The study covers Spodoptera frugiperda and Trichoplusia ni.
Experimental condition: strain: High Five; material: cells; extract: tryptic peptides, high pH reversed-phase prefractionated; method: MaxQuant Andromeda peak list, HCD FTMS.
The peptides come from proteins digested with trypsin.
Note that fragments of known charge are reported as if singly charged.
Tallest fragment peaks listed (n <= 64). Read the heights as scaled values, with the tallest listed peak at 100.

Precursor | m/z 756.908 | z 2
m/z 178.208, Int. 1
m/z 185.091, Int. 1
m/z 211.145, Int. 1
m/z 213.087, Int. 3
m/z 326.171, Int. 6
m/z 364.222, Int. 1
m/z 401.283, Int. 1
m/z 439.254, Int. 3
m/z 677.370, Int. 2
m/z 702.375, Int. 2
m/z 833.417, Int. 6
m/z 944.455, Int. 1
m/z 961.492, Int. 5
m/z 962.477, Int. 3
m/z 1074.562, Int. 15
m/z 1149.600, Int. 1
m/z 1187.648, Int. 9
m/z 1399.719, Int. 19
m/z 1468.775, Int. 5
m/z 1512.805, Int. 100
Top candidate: DPILLQMGEDILR, confident, 99%
Modified residues: none; Formula: C66H113N17O21S; Bond coverage: 7 of 12; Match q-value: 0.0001; Precursor neutral mass: 1511.801 Da; Order not shown by the fragments: D1-P2, G8-D10, I11-R13
Marked peaks:
y3: 401.283
y6: 702.375
y7: 833.417
y8: 961.492
y9: 1074.562
y10: 1187.648
b2: 213.087
b3: 326.171
b4: 439.254
y8-NH3: 944.455
a2: 185.091
precursor: 1512.805